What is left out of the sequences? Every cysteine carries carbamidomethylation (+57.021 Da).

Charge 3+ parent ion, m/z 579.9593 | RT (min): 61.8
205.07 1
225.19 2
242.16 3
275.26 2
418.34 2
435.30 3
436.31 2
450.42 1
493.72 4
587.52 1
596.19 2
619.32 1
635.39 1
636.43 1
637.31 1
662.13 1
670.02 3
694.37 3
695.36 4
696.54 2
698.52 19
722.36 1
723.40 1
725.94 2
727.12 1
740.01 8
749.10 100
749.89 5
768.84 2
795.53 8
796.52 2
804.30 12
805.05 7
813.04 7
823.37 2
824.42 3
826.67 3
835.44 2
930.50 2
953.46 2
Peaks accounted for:
ion	m/z
y2	275.26
y7	835.44
y11^2+	670.02
y12^2+	698.52
y13^2+	749.10
y14^2+	813.04
b2	242.16
y13-H2O^2+	740.01
y14-H2O^2+ or y14-NH3^2+	804.30
Interpretation: LQTGFQVETDQTDKK
Probability correct: 99%
Calculated monoisotopic mass: 1736.8581 Da | Intensity explained: 68% | Neutral mass: 1736.856 Da | Order not fixed by the main ion series: F5-E8, T9-D13

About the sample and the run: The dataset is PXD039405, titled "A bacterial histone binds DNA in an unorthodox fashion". Sample conditions: organism: Bdellovibrio bacteriovorus; material: cells; extract: sucrose gradient top fraction (soluble cytosolic proteins); method: LTQ Orbitrap Velos, CID, 120 min stepped gradient. The peptides result from digestion with trypsin. Fragment ions were generated by CID. Fragment masses are of low resolution, good to about 0.5 m/z.